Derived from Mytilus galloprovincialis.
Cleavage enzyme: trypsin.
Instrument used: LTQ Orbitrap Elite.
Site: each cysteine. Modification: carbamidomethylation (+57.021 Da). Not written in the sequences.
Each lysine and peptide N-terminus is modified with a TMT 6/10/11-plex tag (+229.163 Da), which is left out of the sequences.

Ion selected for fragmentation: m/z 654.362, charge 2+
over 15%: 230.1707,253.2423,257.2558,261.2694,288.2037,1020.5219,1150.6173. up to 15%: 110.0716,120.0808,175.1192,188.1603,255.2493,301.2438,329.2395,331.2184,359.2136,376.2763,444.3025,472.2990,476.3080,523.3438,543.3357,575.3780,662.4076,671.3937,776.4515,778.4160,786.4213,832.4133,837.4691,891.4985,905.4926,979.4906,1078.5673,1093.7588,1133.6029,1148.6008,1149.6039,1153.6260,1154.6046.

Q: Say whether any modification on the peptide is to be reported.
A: No, there is none to report.

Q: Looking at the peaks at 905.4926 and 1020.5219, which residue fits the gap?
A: For a gap of 115.0293, the match is aspartate (D), with residue mass 115.0269.

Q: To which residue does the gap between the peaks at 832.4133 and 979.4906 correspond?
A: Peak-to-peak difference 147.0773; matches phenylalanine (F), residue mass 147.0684.

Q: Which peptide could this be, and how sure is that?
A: {"VFVSGGEDLR": "secure, 99%"}

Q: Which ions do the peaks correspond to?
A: 120.0808 is immonium F; 175.1192 is y1; 230.1707 is cleaved tag; 288.2037 is y2; 301.2438 is a1; 329.2395 is b1; 476.3080 is b2; 575.3780 is b3; 662.4076 is b4; 776.4515 is b6; 832.4133 is y8; 905.4926 is b7; 979.4906 is y9; 1020.5219 is b8; 1133.6029 is b9